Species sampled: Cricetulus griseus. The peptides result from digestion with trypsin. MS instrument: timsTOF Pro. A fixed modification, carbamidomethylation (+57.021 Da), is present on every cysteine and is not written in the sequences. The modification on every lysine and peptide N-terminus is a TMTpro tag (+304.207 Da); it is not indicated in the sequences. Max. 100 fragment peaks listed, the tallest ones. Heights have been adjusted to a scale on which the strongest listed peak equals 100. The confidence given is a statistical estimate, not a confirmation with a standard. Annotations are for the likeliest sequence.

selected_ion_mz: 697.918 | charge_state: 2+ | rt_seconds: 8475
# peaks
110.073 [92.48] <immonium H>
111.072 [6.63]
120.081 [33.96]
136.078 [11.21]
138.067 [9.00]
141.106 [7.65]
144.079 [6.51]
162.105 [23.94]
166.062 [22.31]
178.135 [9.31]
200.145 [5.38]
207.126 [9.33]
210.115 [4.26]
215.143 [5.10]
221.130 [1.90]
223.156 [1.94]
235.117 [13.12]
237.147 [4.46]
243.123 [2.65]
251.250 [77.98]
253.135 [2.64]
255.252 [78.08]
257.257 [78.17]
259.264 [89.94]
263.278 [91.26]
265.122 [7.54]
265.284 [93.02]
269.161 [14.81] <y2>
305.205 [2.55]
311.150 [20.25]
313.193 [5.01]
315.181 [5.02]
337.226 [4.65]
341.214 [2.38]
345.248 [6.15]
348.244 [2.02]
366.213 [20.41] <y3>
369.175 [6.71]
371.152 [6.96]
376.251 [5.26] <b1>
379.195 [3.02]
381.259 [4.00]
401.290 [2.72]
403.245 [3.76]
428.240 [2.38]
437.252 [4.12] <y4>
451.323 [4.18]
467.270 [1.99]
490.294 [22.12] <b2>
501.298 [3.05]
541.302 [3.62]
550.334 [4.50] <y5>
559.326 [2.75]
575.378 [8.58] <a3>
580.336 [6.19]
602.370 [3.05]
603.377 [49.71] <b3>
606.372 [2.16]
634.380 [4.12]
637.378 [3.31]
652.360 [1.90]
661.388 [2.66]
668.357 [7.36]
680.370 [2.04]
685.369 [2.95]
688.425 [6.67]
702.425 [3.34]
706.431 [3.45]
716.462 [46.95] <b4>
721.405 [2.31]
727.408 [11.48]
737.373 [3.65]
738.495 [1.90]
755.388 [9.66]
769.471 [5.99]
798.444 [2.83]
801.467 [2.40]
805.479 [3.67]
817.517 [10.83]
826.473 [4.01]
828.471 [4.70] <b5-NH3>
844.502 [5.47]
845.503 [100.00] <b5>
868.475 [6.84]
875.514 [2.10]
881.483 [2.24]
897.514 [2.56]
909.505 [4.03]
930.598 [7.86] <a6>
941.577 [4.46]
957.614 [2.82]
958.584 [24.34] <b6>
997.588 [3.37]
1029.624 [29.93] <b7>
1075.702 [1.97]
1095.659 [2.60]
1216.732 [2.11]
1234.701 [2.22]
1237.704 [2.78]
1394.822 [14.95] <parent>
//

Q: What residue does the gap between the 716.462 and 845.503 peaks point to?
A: Peak-to-peak difference 129.041; matches glutamate (E), residue mass 129.043.

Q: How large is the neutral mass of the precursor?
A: By the relation M = (m/z − 1.00728) × 2, M is 1393.821 Da.

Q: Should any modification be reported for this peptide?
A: None.

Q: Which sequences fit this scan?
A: ANLLEIAPHL
Conf.: secure, 99%
Not ruled out: none

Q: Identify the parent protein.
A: Glycerol-3-phosphate dehydrogenase (Gpd2, G3HT22), residues 145 to 154.

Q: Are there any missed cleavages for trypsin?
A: No missed cleavages.